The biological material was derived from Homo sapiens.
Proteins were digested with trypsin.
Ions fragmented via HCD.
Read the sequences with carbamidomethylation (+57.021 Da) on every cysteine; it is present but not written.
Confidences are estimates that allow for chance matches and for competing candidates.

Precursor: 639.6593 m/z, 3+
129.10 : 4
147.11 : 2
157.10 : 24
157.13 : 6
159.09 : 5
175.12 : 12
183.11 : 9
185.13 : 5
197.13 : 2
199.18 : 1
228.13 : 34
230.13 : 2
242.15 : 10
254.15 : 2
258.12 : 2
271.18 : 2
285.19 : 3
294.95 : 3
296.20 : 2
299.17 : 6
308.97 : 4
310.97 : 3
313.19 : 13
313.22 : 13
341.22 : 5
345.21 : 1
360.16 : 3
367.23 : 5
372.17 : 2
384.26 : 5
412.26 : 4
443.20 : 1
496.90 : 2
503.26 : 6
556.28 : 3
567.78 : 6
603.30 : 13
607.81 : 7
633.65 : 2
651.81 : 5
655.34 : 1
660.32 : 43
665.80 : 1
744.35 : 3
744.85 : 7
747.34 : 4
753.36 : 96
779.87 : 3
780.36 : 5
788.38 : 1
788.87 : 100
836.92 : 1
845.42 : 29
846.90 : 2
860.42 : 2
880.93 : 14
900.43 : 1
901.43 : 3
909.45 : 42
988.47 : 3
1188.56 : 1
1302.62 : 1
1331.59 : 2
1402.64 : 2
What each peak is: y1 at 175.12, y9++ at 503.26, y10++ at 567.78, y11++ at 603.30, y12++ at 660.32, y13++ at 753.36, y14++ at 788.87, y15++ at 845.42, y16++ at 880.93, y17++ at 909.45, b2 at 157.10, b3 at 228.13, b4 at 341.22, b5 at 412.26, y7-NH3 at 747.34, y8-NH3 at 860.42, y9-NH3 at 988.47, y11-NH3 at 1188.56, y12-NH3++ at 651.81, y13-H2O++ at 744.35, y13-NH3++ at 744.85, y14-H2O++ at 779.87, y14-NH3++ at 780.36, a2 at 129.10, a4 at 313.22, a5 at 384.26, parent-H2O+++ at 633.65, internal-AL-CO at 157.13, internal-AL at 185.13, internal-AW-CO at 230.13, internal-QL at 242.15, internal-AW at 258.12, internal-GALA at 313.19, internal-AWN at 372.17, immonium W at 159.09
Likeliest peptide: VGALAWNAEQLSSGSRDR
Reliability: confident, 99%
Modified residues: none | Chemical formula: C80H129N27O28 | Precursor mass error: +3.1 ppm | Matched intensity: 87% | Backbone bonds with an ion: 10 of 17 | Protein: Fizzy-related protein homolog (FZR1, Q9UM11) | Location: 274-291 | Taxon: Homo sapiens | Observed mass: 1915.956 Da | Stretches of unproven order: Q10-D17